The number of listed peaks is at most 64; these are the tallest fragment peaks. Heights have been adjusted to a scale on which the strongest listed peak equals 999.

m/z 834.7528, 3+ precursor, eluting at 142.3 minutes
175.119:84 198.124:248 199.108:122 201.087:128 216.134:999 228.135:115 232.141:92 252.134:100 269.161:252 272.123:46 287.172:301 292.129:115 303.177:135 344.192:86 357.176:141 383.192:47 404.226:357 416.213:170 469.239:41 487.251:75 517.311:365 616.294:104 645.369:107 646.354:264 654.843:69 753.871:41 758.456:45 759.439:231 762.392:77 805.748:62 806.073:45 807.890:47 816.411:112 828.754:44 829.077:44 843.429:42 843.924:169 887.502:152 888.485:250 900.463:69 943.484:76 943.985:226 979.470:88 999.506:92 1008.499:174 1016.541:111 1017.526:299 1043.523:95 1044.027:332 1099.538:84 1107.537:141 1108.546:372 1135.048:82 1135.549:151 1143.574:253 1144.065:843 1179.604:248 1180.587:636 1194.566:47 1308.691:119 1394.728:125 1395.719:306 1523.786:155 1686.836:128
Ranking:
  SKAEAESLYQSKYEELQ[+0.9840]ITAGR, probability 98%
Elemental formula: C108H172N28O40; Monoisotopic mass: 2501.2286 Da; Precursor mass error: +3.2 ppm; Intensity explained: 84%; Bonds covered: 20 of 21; Protein's organism: Homo sapiens; Neutral mass: 2501.237 Da; Order taken from the database: S1-K2
Peak annotations:
216.134: b2
1144.065: y20^2+
1180.587: y10
1108.546: y19^2+
517.311: y5
404.226: y4
1044.027: y18^2+
1395.719: y12
287.172: b3
1017.526: y9
646.354: y6
269.161: b3-H2O
888.485: y8
198.124: b2-H2O
759.439: y7
943.985: y16^2+
1008.499: y17^2+
416.213: b4
843.924: y14^2+
1523.786: y13
1135.549: y20-NH3^2+
1107.537: b10
303.177: y3
201.087: internal AE
1686.836: y14
199.108: b2-NH3
1308.691: y11
292.129: internal YQ
816.411: b8
616.294: b6
999.506: y9-H2O
232.141: y2
979.470: b9
344.192: internal QSK
1099.538: y19-H2O^2+
175.119: y1
1135.048: y20-H2O^2+
762.392: y13^2+
487.251: b5
900.463: y15^2+
654.843: y11^2+
807.890: b14^2+
1194.566: b11
272.123: internal AEA
828.754: parent-H2O^3+
829.077: parent-NH3^3+
469.239: b5-H2O
753.871: y13-NH3^2+

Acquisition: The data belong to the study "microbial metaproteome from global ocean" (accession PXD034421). Taxon: Escherichia coli. Conditions of this sample: material: seawater plankton. Protein digestion was performed with trypsin. The peptides were measured on Q Exactive.